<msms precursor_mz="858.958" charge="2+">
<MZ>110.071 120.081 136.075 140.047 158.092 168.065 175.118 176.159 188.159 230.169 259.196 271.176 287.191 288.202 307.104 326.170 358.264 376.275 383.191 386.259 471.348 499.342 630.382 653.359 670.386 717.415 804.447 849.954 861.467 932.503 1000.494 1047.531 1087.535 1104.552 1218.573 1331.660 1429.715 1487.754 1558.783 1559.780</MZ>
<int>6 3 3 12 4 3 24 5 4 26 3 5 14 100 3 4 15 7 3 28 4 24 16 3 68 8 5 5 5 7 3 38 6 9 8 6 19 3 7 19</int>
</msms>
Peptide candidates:
1. [+229.1629]-GVIMSSGADGPLDLR: confident
Modifications: a TMT 6/10/11-plex tag on the N-terminus; Formula: C70[13C]4H126N19[15N]O24S; Calculated monoisotopic mass: 1715.9079 Da; Intensity explained: 86%; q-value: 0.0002; Neutral mass: 1715.901 Da; Order taken from the database: P11-D13
Fragment assignments: 158.092 is y1-NH3, 175.118 is y1, 230.169 is intact tag, 259.196 is a1, 271.176 is y2-NH3, 287.191 is b1, 288.202 is y2, 326.170 is int. PLD, 358.264 is a2, 383.191 is int. DGPL, 386.259 is b2, 471.348 is a3, 499.342 is b3, 630.382 is b4, 653.359 is y6-NH3, 670.386 is y6, 717.415 is b5, 804.447 is b6, 849.954 is precursor-H2O++, 861.467 is b7, 932.503 is b8, 1000.494 is y10, 1047.531 is b9, 1087.535 is y11, 1104.552 is b10, 1218.573 is y12, 1331.660 is y13, 1429.715 is b13

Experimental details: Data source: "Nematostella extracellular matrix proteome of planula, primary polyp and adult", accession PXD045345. The sample was taken from Nematostella vectensis. Sample conditions: material: decellularized mesoglea (extracellular matrix). Protein cleavage by trypsin. Instrument: Q Exactive.